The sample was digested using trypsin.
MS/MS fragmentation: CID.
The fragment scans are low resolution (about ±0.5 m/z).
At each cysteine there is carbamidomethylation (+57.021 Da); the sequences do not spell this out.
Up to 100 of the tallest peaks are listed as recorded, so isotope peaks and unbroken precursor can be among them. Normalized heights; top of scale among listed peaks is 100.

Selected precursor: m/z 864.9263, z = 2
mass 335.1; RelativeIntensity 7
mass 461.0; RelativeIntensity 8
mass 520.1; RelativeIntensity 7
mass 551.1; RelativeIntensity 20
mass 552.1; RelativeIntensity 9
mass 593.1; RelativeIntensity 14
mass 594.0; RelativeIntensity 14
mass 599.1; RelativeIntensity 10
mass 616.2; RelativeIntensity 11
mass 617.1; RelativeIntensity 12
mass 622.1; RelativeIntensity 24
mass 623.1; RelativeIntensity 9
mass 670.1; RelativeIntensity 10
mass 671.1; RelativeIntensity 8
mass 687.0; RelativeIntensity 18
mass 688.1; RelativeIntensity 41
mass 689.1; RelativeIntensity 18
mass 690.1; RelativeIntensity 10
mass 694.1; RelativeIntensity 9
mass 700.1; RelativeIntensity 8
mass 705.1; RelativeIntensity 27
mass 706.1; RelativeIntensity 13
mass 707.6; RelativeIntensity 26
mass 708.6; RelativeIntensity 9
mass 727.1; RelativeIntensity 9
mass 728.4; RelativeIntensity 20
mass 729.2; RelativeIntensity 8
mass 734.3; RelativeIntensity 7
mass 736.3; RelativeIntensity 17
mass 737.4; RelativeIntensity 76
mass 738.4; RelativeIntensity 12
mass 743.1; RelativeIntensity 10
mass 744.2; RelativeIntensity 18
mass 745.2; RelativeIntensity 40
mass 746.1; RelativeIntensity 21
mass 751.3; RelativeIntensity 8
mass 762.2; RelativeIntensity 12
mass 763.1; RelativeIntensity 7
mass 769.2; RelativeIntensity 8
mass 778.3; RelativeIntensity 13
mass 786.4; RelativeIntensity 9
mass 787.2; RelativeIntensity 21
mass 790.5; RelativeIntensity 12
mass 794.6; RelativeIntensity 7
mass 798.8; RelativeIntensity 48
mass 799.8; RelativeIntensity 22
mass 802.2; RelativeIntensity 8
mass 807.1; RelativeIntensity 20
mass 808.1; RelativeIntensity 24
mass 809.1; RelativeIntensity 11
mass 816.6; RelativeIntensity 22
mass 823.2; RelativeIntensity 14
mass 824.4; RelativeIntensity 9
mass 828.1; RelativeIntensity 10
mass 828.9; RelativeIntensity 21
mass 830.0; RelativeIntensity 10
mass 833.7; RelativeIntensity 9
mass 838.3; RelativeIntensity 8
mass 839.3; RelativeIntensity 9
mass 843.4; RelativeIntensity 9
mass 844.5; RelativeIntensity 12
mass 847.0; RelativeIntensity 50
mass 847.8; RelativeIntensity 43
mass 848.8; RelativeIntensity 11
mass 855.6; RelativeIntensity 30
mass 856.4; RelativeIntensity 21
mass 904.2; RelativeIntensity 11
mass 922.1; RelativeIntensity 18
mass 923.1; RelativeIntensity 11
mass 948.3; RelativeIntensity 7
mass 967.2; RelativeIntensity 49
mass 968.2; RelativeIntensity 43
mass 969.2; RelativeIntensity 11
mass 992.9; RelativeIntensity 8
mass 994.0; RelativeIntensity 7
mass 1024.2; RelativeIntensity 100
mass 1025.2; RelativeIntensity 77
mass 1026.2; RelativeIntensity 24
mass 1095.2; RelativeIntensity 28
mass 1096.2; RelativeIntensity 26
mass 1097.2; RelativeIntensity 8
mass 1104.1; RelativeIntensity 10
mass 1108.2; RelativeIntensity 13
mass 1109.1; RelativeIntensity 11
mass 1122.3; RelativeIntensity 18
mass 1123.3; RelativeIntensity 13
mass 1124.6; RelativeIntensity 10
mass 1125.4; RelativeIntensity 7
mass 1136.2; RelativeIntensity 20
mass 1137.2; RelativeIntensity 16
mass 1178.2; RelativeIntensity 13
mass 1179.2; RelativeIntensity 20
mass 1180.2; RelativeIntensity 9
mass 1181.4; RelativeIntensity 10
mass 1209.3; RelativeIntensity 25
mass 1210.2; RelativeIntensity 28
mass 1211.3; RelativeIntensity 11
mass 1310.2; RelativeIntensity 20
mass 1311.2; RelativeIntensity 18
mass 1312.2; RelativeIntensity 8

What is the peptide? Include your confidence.
- GVVYTNAGPTFASESTK: very high

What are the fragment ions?
y10 at 1024.2 | y10 iso1 at 1025.2 | y14(2+) at 737.4 | y9 at 967.2 | b7-NH3 at 688.1 | b8-NH3 at 745.2 | precursor-H2O(2+) at 855.6 | y11 at 1095.2 | b7 at 705.1 | y12 at 1209.3 | y6 at 622.1 | b8-NH3 iso1 at 746.1 | y5 at 551.1 | y13 at 1310.2 | y13 iso1 at 1311.2 | b7-NH3 iso1 at 689.1 | b7-H2O at 687.0 | b8-H2O at 744.2 | b7 iso1 at 706.1 | b12 at 1178.2 | b8 at 762.2 | b6-NH3 at 617.1 | b6-H2O at 616.2 | y5 iso1 at 552.1 | y6 iso1 at 623.1 | y7 at 769.2 | b5 at 520.1 | y3 at 335.1 | b8 iso1 at 763.1

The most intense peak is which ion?
mz=1024.2; ion=y10; description=the last 10 residues (GPTFASESTK), charge 1+

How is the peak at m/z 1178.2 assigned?
mz=1178.2; ion=b12; description=the first 12 residues (GVVYTNAGPTFA), charge 1+